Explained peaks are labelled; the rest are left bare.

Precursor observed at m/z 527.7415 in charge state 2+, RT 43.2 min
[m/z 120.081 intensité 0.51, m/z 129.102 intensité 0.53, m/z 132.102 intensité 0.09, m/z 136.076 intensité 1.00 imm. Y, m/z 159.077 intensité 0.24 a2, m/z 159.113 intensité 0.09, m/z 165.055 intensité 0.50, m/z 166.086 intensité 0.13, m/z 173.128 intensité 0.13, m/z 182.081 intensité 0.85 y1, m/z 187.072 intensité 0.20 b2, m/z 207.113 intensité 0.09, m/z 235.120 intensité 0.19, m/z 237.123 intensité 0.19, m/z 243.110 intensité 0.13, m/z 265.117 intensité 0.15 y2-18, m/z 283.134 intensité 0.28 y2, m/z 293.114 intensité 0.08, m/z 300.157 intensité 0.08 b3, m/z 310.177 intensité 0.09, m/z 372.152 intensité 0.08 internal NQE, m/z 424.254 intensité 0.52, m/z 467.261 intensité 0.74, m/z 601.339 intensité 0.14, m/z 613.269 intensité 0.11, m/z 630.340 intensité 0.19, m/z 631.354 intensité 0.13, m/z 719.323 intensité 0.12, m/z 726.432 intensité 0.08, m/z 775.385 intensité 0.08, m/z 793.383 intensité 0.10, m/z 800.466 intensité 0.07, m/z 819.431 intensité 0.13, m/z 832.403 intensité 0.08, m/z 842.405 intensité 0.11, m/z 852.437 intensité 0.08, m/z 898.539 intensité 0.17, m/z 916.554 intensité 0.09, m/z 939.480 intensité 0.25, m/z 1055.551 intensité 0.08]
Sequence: DALNQETTY
Confidence: confident, 99%
Modifications: none; Chemical formula: C44H67N11O19; Precursor error: +6.6 ppm; Matched intensity: 32%; Bond coverage: 4 of 8; Source protein: GPN-loop GTPase 1 (GPN1, Q9HCN4); Organism: Homo sapiens; Neutral mass: 1053.468 Da

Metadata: The biological source of the sample is Homo sapiens. Conditions of this sample: strain: C1R.B*35:01; material: B-lymphoblastoid cells; genotype: transfected with HLA-B*35:01; treatment: uninfected; extract: HLA class I peptides immunopurified with W6/32 antibody; fraction: pool 9. No enzymatic digestion preceded the measurement of these peptides. The instrument was Q Exactive.